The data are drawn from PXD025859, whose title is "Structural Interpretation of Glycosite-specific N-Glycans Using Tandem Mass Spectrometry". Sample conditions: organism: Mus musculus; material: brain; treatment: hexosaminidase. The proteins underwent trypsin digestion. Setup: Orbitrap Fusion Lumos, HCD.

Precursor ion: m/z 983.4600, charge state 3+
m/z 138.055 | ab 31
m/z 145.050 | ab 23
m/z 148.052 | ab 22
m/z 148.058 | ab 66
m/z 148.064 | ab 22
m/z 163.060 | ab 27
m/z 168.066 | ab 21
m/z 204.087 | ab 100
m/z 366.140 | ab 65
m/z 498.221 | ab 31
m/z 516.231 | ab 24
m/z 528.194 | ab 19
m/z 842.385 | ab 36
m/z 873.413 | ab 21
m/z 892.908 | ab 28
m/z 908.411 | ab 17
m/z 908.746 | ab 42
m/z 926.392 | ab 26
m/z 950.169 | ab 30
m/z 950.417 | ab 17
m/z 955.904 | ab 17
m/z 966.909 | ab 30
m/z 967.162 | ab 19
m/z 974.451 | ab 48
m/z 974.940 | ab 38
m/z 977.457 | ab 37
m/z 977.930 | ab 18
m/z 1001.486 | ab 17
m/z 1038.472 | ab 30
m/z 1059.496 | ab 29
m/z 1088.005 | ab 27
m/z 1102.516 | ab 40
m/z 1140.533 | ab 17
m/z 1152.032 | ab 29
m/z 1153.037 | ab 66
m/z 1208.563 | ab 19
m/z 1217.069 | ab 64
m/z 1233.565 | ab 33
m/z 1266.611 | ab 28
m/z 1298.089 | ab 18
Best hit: ADETVQTSDGSISAQHSSASLQDSVNASR (about even)
Peak labels:
m/z 138.055 | ab 31 | ion none
m/z 145.050 | ab 23 | ion none
m/z 148.052 | ab 22 | ion none
m/z 148.058 | ab 66 | ion none
m/z 148.064 | ab 22 | ion none
m/z 163.060 | ab 27 | ion none
m/z 168.066 | ab 21 | ion none
m/z 204.087 | ab 100 | ion none
m/z 366.140 | ab 65 | ion none
m/z 498.221 | ab 31 | ion b5-H2O
m/z 516.231 | ab 24 | ion b5
m/z 528.194 | ab 19 | ion none
m/z 842.385 | ab 36 | ion none
m/z 873.413 | ab 21 | ion none
m/z 892.908 | ab 28 | ion none
m/z 908.411 | ab 17 | ion none
m/z 908.746 | ab 42 | ion none
m/z 926.392 | ab 26 | ion none
m/z 950.169 | ab 30 | ion none
m/z 950.417 | ab 17 | ion none
m/z 955.904 | ab 17 | ion none
m/z 966.909 | ab 30 | ion none
m/z 967.162 | ab 19 | ion none
m/z 974.451 | ab 48 | ion none
m/z 974.940 | ab 38 | ion none
m/z 977.457 | ab 37 | ion prec-H2O^3
m/z 977.930 | ab 18 | ion none
m/z 1001.486 | ab 17 | ion y20^2
m/z 1038.472 | ab 30 | ion none
m/z 1059.496 | ab 29 | ion none
m/z 1088.005 | ab 27 | ion none
m/z 1102.516 | ab 40 | ion y22^2
m/z 1140.533 | ab 17 | ion none
m/z 1152.032 | ab 29 | ion none
m/z 1153.037 | ab 66 | ion y23^2
m/z 1208.563 | ab 19 | ion y24-NH3^2
m/z 1217.069 | ab 64 | ion y24^2
m/z 1233.565 | ab 33 | ion none
m/z 1266.611 | ab 28 | ion y25^2
m/z 1298.089 | ab 18 | ion none